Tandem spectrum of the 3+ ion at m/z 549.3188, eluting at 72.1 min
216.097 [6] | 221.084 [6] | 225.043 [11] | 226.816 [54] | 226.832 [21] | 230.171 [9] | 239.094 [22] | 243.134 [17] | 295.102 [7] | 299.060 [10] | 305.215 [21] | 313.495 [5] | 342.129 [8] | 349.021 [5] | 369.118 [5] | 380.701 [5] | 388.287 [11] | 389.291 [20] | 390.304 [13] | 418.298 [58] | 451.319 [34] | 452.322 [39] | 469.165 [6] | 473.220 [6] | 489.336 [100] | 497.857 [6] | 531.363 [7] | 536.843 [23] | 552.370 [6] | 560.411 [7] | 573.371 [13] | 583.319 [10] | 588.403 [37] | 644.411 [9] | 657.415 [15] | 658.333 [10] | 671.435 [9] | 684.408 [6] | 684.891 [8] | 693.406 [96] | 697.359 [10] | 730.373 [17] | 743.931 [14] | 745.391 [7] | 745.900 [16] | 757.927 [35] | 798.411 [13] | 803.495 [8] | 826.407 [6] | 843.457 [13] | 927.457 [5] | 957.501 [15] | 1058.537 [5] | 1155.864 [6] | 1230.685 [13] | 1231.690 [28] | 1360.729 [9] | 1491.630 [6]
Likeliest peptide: (tmtpro)-IAVTNLRTPDEI 99%
Mods: a TMTpro tag on the N-terminus
Precursor error: -1.6 ppm
Explained intensity: 51%
Cleavages seen: 10 of 11
Observed mass: 1644.935 Da
Stretches of unproven order: P9-D10
Fragment annotation: 216.10 internal TN; 243.13 y(2)-H2O; 305.22 cleaved tag; 342.13 internal PDE; 390.30 a(1); 418.30 b(1); 473.22 y(4); 489.34 b(2); 536.84 b(7) 2+; 560.41 a(3); 588.40 b(3); 671.44 b(4)-H2O; 684.41 b(10)-H2O 2+; 684.89 b(10)-NH3 2+; 693.41 b(10) 2+; 730.37 y(6); 757.93 b(11) 2+; 803.50 b(5); 843.46 y(7); 957.50 y(8); 1058.54 y(9)

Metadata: Cleaved with trypsin. Spectrometer: Orbitrap Fusion Lumos.